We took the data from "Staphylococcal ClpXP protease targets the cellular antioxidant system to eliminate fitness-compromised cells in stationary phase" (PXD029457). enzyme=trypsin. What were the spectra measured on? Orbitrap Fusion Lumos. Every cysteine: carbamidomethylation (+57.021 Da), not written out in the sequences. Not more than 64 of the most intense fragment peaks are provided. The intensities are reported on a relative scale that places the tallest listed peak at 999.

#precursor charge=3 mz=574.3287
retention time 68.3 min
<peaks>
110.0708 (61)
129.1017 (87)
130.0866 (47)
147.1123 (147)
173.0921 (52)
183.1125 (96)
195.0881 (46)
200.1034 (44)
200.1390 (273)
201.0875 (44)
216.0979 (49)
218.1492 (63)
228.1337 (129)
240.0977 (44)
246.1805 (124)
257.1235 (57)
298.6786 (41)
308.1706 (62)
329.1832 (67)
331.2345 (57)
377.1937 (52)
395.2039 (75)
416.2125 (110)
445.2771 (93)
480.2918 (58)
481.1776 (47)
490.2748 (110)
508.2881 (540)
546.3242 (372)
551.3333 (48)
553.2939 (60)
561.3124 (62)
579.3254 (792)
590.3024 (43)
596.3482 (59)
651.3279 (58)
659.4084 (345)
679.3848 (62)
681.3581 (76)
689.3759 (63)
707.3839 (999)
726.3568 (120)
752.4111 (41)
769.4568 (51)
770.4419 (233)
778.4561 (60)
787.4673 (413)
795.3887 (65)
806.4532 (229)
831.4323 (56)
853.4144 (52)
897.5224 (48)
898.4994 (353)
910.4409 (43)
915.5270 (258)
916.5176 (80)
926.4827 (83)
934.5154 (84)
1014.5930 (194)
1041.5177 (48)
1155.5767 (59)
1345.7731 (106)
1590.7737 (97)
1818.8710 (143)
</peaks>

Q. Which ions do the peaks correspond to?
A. y(1) (147.1123); y(2) (218.1492); y(3) (331.2345); y(4) (445.2771); y(5) (546.3242); y(6) (659.4084); y(7) (787.4673); y(8) (915.5270); y(9) (1014.5930); b(2) (195.0881); b(3) (308.1706); b(4) (395.2039); b(5) (508.2881); b(6) (579.3254); b(7) (707.3839); b(8) (806.4532); b(9) (934.5154); b(14) 2+ (752.4111); y(1)-H2O (129.1017); y(1)-NH3 (130.0866); y(2)-H2O (200.1390); y(7)-H2O (769.4568); y(7)-NH3 (770.4419); y(8)-H2O (897.5224); y(8)-NH3 (898.4994); b(4)-H2O (377.1937); b(5)-H2O (490.2748); b(6)-H2O (561.3124); b(7)-H2O (689.3759); a(5) (480.2918); a(6) (551.3333); a(7) (679.3848); a(8) (778.4561); int(AQ) (200.1034); int(TN) (216.0979); int(QV) (228.1337); int(QQ) (257.1235); int(ITN) (329.1832); immonium H (110.0708)

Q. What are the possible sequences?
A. HGLSLAQVQQITNLAK (secure, 99%)

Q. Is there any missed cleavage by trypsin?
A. No, none.

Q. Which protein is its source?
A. Cof-type HAD-IIB family hydrolase (DQU50_14295, A0AAX2YX83), residues 82 to 97; it is shared, with other genes numbering 5.

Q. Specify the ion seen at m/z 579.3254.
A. m/z 579.3254 is assigned as b(6), that is, the first 6 residues (HGLSLA), charge 1+.